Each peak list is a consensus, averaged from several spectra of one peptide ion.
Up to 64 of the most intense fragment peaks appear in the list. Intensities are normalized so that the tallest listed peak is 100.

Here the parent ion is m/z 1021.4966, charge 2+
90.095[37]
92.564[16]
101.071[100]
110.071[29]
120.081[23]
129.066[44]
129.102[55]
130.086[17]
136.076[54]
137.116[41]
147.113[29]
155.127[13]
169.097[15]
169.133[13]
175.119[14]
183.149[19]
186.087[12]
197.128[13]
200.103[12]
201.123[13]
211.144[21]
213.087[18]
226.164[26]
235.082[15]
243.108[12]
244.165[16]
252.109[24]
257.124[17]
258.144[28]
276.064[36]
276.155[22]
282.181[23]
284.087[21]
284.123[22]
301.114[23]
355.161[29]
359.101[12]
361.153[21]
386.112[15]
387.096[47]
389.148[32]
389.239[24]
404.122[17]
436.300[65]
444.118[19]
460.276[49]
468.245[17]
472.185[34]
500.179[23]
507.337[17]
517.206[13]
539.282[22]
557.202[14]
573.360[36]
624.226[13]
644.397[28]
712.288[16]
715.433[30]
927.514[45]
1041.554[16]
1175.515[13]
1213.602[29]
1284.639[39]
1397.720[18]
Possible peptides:
- GAQN[+0.9840]GCIIAGDNPDAALALEK | 0.99
PTMs: deamidation on N4
Chemical formula: C85H140N24O32S
Calculated monoisotopic mass: 2040.9786 Da
Intensity explained: 50%
Organism: Escherichia coli
Residues whose order the peaks leave open: G1-A2, N4-I7, G10-D11, P13-D14
Fragment matches:
- 101.071: a2
- 129.066: b2
- 129.102: y1-H2O
- 130.086: y1-NH3
- 147.113: y1
- 257.124: b3
- 258.144: y2-H2O
- 276.064: internal-N[+0.9840]GC
- 276.155: y2
- 284.123: internal-PDA
- 301.114: internal-QN[+0.9840]G
- 355.161: internal-PDAA
- 389.148: internal-N[+0.9840]GCI
- 389.239: y3
- 404.122: internal-QN[+0.9840]GC
- 460.276: y4
- 468.245: internal-PDAAL
- 539.282: internal-PDAALA
- 573.360: y5
- 644.397: y6
- 715.433: y7
- 927.514: y9
- 1041.554: y10
- 1213.602: y12
- 1284.639: y13
- 1397.720: y14

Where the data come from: The biological source of the sample is Escherichia coli. Fragmentation: HCD.